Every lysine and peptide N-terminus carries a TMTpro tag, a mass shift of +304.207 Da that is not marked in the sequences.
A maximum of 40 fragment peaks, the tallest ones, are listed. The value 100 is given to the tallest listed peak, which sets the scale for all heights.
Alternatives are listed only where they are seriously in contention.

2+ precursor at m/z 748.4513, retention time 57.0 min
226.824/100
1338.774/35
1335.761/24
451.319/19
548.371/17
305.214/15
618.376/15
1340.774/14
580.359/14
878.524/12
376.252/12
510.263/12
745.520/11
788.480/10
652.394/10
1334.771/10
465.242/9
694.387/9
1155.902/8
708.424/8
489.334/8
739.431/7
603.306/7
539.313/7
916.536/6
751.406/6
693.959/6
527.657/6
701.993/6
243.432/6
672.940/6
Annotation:
451.319	y1
580.359	y2
708.424	y3
878.524	y5
376.252	b1
489.334	b2
618.376	b3
788.480	b5
916.536	b6
305.214	cleaved tag
Match: AIEGLQEK
Reliability: firm
Next best: none close
PTMs: only the fixed ones; Precursor error: -1.5 ppm; Matched intensity: 28%; Backbone bonds with an ion: 6 of 7; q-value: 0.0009; Residues whose order the peaks leave open: G4-L5

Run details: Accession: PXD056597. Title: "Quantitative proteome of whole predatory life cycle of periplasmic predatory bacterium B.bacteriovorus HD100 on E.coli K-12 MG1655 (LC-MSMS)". The biological source of the sample is Bdellovibrio bacteriovorus HD100. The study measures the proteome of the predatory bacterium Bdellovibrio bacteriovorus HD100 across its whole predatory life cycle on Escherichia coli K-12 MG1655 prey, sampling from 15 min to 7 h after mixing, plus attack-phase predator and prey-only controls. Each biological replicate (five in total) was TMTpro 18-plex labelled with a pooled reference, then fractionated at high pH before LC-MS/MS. Sample details: strain: HD100 and K-12 MG1655; material: cell pellet; genotype: wild type; medium: Ca/HEPES buffer. Proteolytic enzyme: trypsin. The instrument in this experiment was Orbitrap Fusion Lumos.